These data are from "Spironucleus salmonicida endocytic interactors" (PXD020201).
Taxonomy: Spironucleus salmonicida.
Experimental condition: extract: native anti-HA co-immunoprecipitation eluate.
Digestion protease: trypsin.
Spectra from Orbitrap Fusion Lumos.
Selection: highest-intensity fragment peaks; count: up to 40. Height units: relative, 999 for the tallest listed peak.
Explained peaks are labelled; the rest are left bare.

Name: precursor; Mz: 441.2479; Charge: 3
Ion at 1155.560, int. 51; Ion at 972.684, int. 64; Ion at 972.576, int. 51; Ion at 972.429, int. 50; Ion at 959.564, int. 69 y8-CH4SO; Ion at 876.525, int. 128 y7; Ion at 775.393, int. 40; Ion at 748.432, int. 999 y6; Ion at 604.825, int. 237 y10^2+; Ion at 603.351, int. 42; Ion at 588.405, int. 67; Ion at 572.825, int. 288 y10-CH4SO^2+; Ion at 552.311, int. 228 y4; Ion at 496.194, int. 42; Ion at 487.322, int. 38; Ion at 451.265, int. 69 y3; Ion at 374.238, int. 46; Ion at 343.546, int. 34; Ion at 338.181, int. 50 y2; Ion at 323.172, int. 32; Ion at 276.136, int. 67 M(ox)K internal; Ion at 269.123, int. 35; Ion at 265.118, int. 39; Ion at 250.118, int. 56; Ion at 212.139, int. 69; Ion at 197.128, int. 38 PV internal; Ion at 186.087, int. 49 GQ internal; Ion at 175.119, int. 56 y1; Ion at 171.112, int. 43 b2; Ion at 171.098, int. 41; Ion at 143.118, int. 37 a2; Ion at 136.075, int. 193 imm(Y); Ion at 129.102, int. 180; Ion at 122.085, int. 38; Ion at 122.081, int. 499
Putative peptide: IGQM(ox)KPVTIYR
Confidence: confident
Next best: none close
Modified residues: oxidation on M4
Calculated mass: 1320.7224 Da
Precursor mass error: -0.4 ppm
Species: Spironucleus salmonicida
Order not shown by the fragments: Q3-M4, P6-V7